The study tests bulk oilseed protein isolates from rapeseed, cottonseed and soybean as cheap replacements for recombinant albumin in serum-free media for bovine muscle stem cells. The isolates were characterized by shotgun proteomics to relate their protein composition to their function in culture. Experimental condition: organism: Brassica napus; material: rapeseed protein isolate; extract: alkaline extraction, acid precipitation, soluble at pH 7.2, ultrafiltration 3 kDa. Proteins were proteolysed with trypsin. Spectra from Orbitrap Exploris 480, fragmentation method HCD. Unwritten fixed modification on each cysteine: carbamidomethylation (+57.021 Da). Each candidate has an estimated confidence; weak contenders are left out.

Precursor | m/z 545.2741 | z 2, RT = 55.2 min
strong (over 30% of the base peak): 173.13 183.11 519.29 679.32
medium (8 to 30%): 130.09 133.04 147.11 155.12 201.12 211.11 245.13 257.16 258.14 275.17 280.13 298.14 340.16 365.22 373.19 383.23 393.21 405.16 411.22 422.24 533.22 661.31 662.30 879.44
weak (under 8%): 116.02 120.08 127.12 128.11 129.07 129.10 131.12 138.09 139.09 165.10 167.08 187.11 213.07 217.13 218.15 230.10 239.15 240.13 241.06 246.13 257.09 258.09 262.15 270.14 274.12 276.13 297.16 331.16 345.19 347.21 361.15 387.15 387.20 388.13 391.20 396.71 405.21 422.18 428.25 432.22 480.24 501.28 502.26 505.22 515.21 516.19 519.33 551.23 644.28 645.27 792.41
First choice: [-17.0265]-QVSICPFQK
Conf.: 99%
Chemical formula: C49H76N12O14S
Mass error: +1.1 ppm
Matched intensity: 82%
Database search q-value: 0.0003
Observed mass: 1088.534 Da
Residues the ladder does not order: Q1-V2
Ion assignments: 120.08 [Imm-F], 129.10 [y1-H2O], 130.09 [y1-NH3], 133.04 [Imm-C(cam)], 147.11 [y1], 173.13 [int(SI-CO)], 183.11 [a2], 187.11 [int(VS)], 201.12 [int(SI)], 211.11 [b2], 217.13 [int(PF-CO)], 230.10 [int(CP-CO)], 245.13 [int(PF)], 246.13 [int(IC-CO)], 257.16 [y2-H2O], 258.09 [int(CP)], 258.14 [y2-NH3], 270.14 [a3], 274.12 [int(IC)], 275.17 [y2], 276.13 [int(FQ)], 280.13 [b3-H2O], 298.14 [b3], 340.16 [y5^2], 361.15 [int(SIC)], 373.19 [int(PFQ)], 383.23 [a4], 393.21 [b4-H2O], 396.71 [y6^2], 405.16 [int(CPF)], 411.22 [b4], 422.24 [y3], 501.28 [y4-H2O], 502.26 [y4-NH3], 519.29 [y4], 533.22 [int(CPFQ)], 662.30 [y5-NH3], 679.32 [y5], 792.41 [y6], 879.44 [y7]